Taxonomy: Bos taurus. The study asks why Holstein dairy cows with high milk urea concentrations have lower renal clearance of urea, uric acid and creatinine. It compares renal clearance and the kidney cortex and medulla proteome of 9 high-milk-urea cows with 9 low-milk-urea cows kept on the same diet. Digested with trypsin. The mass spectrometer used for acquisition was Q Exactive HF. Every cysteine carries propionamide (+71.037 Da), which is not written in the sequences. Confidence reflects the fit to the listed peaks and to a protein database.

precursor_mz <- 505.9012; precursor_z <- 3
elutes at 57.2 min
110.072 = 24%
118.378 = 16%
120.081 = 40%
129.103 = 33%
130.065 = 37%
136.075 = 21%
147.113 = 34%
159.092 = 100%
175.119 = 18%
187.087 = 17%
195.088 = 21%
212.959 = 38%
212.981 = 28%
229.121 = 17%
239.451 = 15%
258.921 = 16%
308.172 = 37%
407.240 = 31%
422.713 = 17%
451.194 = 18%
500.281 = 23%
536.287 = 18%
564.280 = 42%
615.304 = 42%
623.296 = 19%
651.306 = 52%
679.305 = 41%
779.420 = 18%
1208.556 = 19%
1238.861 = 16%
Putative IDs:
#1 HGIVEDWDLM[Oxidation]ER (prob. 0.99)
Theoretical neutral mass: 1514.6824 Da
Mass error: -0.4 ppm
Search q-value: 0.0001
From protein: Actin-related protein 3 (ACTR3, P61157)
Position in protein: 80-91
Peak annotations:
  175.119 y1
  451.194 y3
  564.280 y4
  679.305 y5
  195.088 b2
  308.172 b3
  407.240 b4
  536.287 b5
  651.306 b6
  500.281 y4-CH4SO
  110.072 Imm-H
  159.092 Imm-W